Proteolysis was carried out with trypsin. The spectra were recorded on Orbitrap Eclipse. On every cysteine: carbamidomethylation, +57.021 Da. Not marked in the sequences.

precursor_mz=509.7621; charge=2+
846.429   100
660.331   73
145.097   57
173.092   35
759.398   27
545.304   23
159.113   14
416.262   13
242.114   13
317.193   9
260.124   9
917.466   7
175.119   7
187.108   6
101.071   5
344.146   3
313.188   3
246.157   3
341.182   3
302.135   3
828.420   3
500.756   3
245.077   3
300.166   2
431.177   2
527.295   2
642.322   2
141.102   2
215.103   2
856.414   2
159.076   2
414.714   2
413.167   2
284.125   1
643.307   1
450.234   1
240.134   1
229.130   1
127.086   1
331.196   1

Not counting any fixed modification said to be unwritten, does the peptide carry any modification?
The answer is no.

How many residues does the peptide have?
Number of residues: 10.

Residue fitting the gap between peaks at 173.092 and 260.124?
Gap 87.032: serine (S), residue mass 87.032.

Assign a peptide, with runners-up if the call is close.
TASVDEVAAR
Match probability: 0.99
Not ruled out: none found

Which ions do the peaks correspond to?
145.097 a2, 159.076 internal AS, 159.113 internal SV-CO, 173.092 b2, 175.119 y1, 187.108 internal SV, 215.103 internal VD, 229.130 y2-NH3, 242.114 b3-H2O, 245.077 internal DE, 246.157 y2, 260.124 b3, 284.125 internal SVD-H2O, 300.166 y3-NH3, 302.135 internal SVD, 317.193 y3, 341.182 b4-H2O, 344.146 internal VDE, 414.714 y8-H2O++, 416.262 y4, 431.177 internal SVDE, 450.234 y9-H2O++, 500.756 prec-H2O++, 527.295 y5-H2O, 545.304 y5, 642.322 y6-H2O, 643.307 y6-NH3, 660.331 y6, 759.398 y7, 828.420 y8-H2O, 846.429 y8, 917.466 y9

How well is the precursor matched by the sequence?
m/z (calc) = 509.7618; error = +0.5 ppm.